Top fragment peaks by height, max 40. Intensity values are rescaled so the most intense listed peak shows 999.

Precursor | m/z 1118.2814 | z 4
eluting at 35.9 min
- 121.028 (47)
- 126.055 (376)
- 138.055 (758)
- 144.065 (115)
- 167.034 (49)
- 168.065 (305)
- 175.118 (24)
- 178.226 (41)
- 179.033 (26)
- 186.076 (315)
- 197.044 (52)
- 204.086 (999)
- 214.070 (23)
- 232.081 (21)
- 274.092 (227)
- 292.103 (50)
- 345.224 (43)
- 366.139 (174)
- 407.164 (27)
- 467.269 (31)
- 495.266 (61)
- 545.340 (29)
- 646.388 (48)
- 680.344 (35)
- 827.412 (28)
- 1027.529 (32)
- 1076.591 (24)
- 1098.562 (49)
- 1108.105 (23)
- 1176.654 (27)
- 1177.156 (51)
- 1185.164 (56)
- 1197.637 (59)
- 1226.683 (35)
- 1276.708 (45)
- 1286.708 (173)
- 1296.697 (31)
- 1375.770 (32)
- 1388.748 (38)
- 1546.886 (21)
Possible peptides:
  TKQHGQFSLAVVSLNITSLGLR with an N-glycan of about 2101 Da, composition not settled [highly likely]
Peak identities:
- 121.028 (47) <n/a>
- 126.055 (376) <n/a>
- 138.055 (758) <HexNAc fragment>
- 144.065 (115) <HexNAc fragment>
- 167.034 (49) <n/a>
- 168.065 (305) <HexNAc-2H2O>
- 175.118 (24) <y1>
- 178.226 (41) <n/a>
- 179.033 (26) <n/a>
- 186.076 (315) <HexNAc-H2O>
- 197.044 (52) <n/a>
- 204.086 (999) <HexNAc>
- 214.070 (23) <n/a>
- 232.081 (21) <n/a>
- 274.092 (227) <NeuAc-H2O>
- 292.103 (50) <NeuAc>
- 345.224 (43) <y3>
- 366.139 (174) <HexHexNAc>
- 407.164 (27) <n/a>
- 467.269 (31) <a4>
- 495.266 (61) <b4>
- 545.340 (29) <y5>
- 646.388 (48) <y6>
- 680.344 (35) <b6>
- 827.412 (28) <b7>
- 1027.529 (32) <b9>
- 1076.591 (24) <n/a>
- 1098.562 (49) <b10>
- 1108.105 (23) <n/a>
- 1176.654 (27) <n/a>
- 1177.156 (51) <n/a>
- 1185.164 (56) <Y0^2>
- 1197.637 (59) <b11>
- 1226.683 (35) <n/a>
- 1276.708 (45) <n/a>
- 1286.708 (173) <Y1^2>
- 1296.697 (31) <b12>
- 1375.770 (32) <n/a>
- 1388.748 (38) <n/a>
- 1546.886 (21) <n/a>

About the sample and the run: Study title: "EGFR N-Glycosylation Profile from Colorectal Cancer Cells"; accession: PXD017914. Sample from Homo sapiens. The study profiles site-specific N-glycosylation of EGFR in colorectal cancer cells with altered sialyltransferase ST6Gal1 levels. EGFR was immunoprecipitated from SW48 cells (wild type and ST6Gal1 overexpression) and Caco-2 cells (wild type and ST6Gal1 knockout), and the ~170 kDa band was analysed by glycoproteomics. Conditions of this sample: material: EGFR immunoprecipitate from colorectal cancer cells (in-gel digest); extract: EGFR immunoprecipitation, ~170 kDa gel band. Digestion was done with trypsin. For these measurements the instrument was Orbitrap Fusion and fragmentation was done by HCD.